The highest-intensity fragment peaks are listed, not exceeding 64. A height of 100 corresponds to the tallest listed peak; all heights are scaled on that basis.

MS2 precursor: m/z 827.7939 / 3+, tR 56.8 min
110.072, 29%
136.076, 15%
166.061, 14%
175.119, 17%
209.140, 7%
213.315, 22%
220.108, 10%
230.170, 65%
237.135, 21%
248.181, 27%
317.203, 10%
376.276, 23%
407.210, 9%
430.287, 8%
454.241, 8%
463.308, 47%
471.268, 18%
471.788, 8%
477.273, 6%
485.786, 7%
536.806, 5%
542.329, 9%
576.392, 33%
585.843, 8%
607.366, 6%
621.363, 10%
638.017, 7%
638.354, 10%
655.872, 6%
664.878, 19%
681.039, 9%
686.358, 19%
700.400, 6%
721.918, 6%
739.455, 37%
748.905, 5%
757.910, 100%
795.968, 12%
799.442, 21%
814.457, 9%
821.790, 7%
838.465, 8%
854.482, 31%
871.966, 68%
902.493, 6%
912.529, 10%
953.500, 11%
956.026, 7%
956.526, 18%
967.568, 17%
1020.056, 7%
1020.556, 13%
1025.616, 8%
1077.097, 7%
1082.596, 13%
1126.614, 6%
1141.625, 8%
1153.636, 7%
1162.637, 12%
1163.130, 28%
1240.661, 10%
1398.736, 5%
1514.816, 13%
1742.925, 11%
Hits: {"(+229.16)-SIGARGQALSASADIDYLSK(+229.16)": "99%"}
Mods: a TMT 6/10/11-plex tag on the N-terminus and a TMT 6/10/11-plex tag on K20
Cleavages seen: 14 of 19
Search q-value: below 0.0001
Source protein: Phycobilisome rod-core linker polypeptide (Synpcc7942_2030, Q31LK9)
Position in protein: 225-244
Peak annotations:
110.072, 29% [?]
136.076, 15% [imm Y]
166.061, 14% [?]
175.119, 17% [?]
209.140, 7% [?]
213.315, 22% [?]
220.108, 10% [?]
230.170, 65% [intact tag]
237.135, 21% [?]
248.181, 27% [?]
317.203, 10% [b1]
376.276, 23% [y1]
407.210, 9% [?]
430.287, 8% [b2]
454.241, 8% [?]
463.308, 47% [y2]
471.268, 18% [?]
471.788, 8% [?]
477.273, 6% [b8-NH3++]
485.786, 7% [b8++]
536.806, 5% [?]
542.329, 9% [b9++]
576.392, 33% [y3]
585.843, 8% [b10++]
607.366, 6% [?]
621.363, 10% [b11++]
638.017, 7% [?]
638.354, 10% [?]
655.872, 6% [b12-H2O++]
664.878, 19% [b12++]
681.039, 9% [?]
686.358, 19% [?]
700.400, 6% [b13++]
721.918, 6% [?]
739.455, 37% [y4]
748.905, 5% [b14-H2O++]
757.910, 100% [b14++]
795.968, 12% [?]
799.442, 21% [?]
814.457, 9% [b15++]
821.790, 7% [precursor-H2O+++]
838.465, 8% [?]
854.482, 31% [y5]
871.966, 68% [b16++]
902.493, 6% [?]
912.529, 10% [?]
953.500, 11% [b17++]
956.026, 7% [?]
956.526, 18% [?]
967.568, 17% [y6]
1020.056, 7% [?]
1020.556, 13% [?]
1025.616, 8% [?]
1077.097, 7% [?]
1082.596, 13% [y7]
1126.614, 6% [?]
1141.625, 8% [?]
1153.636, 7% [y8]
1162.637, 12% [?]
1163.130, 28% [?]
1240.661, 10% [y9]
1398.736, 5% [y11]
1514.816, 13% [b14]
1742.925, 11% [b16]

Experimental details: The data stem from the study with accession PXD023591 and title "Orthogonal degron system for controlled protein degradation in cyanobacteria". The sample was sourced from Synechococcus elongatus PCC 7942 = FACHB-805. The sample: strain: PCC 7942; method: TMT labelling, nanoLC-MS/MS Q Exactive HF-X, HCD DDA; mixed conditions: uninduced, 2 h induced, 4 h induced degron system (3 replicates each). Proteolysis: trypsin.